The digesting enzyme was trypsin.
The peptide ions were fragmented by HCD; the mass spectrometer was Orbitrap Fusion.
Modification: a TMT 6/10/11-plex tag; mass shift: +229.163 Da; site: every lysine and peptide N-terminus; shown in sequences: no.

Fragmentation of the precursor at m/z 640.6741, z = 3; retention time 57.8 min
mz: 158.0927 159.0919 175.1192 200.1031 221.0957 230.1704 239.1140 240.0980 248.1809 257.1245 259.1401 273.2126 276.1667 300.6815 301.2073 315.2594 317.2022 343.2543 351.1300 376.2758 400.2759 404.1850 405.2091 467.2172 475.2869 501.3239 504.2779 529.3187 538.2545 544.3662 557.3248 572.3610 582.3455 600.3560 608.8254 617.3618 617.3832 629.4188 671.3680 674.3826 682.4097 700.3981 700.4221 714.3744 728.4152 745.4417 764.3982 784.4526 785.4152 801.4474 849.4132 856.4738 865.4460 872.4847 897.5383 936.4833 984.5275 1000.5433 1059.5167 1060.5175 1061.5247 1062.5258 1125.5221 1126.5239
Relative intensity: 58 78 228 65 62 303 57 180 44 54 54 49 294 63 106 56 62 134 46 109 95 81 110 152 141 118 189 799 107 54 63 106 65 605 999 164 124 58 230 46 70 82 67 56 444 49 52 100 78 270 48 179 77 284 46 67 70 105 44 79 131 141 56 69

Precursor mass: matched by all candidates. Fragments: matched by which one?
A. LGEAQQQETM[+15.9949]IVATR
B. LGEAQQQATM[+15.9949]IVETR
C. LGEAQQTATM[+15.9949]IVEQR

B: LGEAQQQATM[+15.9949]IVETR. b and y ions that find a matching peak: 10 for A, 15 for B and 7 for C.

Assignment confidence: 99%
Assignments: y1 175.1192 | y2 276.1667 | y3 405.2091 | y4 504.2779 | y5 617.3618 | y6 764.3982 | y7 865.4460 | y8 936.4833 | b1 343.2543 | b2 400.2759 | b3 529.3187 | b4 600.3560 | b5 728.4152 | b6 856.4738 | b7 984.5275 | y1-NH3 158.0927 | y2-NH3 259.1401 | y6-CH4SO 700.3981 | y7-CH4SO 801.4474 | y8-CH4SO 872.4847 | y9-CH4SO 1000.5433 | b4-H2O 582.3455 | a1 315.2594 | a3 501.3239 | a4 572.3610 | a5 700.4221 | AQ internal 200.1031 | QQ internal 257.1245 | tag ion 230.1704